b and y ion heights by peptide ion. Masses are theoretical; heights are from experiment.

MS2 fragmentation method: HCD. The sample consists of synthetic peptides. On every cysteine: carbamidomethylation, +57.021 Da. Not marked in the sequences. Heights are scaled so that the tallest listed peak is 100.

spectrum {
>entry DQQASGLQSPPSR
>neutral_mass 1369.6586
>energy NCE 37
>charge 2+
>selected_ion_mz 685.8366
Ion m/z;abundance;Ion
175.119;15;y1
244.093;70;b2
262.151;4;y2
359.204;14;y3
372.151;34;b3
443.188;12;b4
456.257;100;y4
530.221;2;b5
543.289;59;y5
587.242;1;b6
671.347;35;y6
700.326;2;b7
784.431;14;y7
841.453;49;y8
928.485;89;y9
999.522;65;y10
1127.580;25;y11
}

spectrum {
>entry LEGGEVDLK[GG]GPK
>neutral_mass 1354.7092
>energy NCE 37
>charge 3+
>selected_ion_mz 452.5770
Ion m/z;abundance;Ion
147.113;11;y1
243.134;24;b2
244.166;32;y2
272.166;4;y4 2+
301.187;100;y3
357.177;5;b4
486.219;7;b5
500.277;2;y8 2+
528.272;4;b9 2+
543.325;48;y4
656.409;29;y5
771.436;63;y6
870.504;21;y7
999.547;7;y8
1056.568;3;y9
1113.590;2;y10
}

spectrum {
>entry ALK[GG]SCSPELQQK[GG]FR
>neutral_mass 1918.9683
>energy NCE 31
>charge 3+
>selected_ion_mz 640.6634
Ion m/z;abundance;Ion
175.119;19;y1
185.128;22;b2
322.187;37;y2
346.696;3;y4 2+
381.184;2;b6 2+
410.725;4;y5 2+
427.266;51;b3
429.711;3;b7 2+
467.267;10;y6 2+
494.232;5;b8 2+
514.298;8;b4
550.774;2;b9 2+
564.325;54;y3
580.315;49;y8 2+
623.831;17;y9 2+
692.384;100;y4
703.846;3;y10 2+
747.362;16;y11 2+
761.361;24;b6
820.442;89;y5
868.431;37;y12 2+
924.973;2;y13 2+
933.526;45;y6
987.456;28;b8
1062.569;12;y7
1100.541;7;b9
1159.622;28;y8
1228.599;2;b10
1246.654;8;y9
1406.684;3;y10
1493.717;2;y11
}

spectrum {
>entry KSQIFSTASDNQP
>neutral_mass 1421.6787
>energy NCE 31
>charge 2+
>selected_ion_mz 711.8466
Ion m/z;abundance;Ion
116.071;100;y1
216.134;8;b2
244.129;4;y2
344.193;12;b3
432.235;3;b8 2+
457.277;42;b4
475.751;4;b9 2+
590.286;16;b11 2+
604.345;50;b5
654.315;41;b12 2+
691.377;17;b6
792.425;23;b7
863.462;52;b8
950.494;24;b9
1065.521;51;b10
1179.564;34;b11
1307.623;33;b12
}

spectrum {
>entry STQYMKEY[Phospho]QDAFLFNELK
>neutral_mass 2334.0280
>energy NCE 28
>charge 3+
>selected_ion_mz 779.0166
Ion m/z;abundance;Ion
147.113;9;y1
189.087;19;b2
260.197;21;y2
317.146;12;b3
480.209;10;b4
503.282;20;y4
650.351;97;y5
677.755;33;b10 2+
713.273;23;b11 2+
763.435;99;y6
862.900;11;y13 2+
910.503;100;y7
928.420;27;y14 2+
981.540;33;y8
1009.952;55;y15 2+
1096.567;43;y9
1111.417;18;b8
1425.539;12;b11
}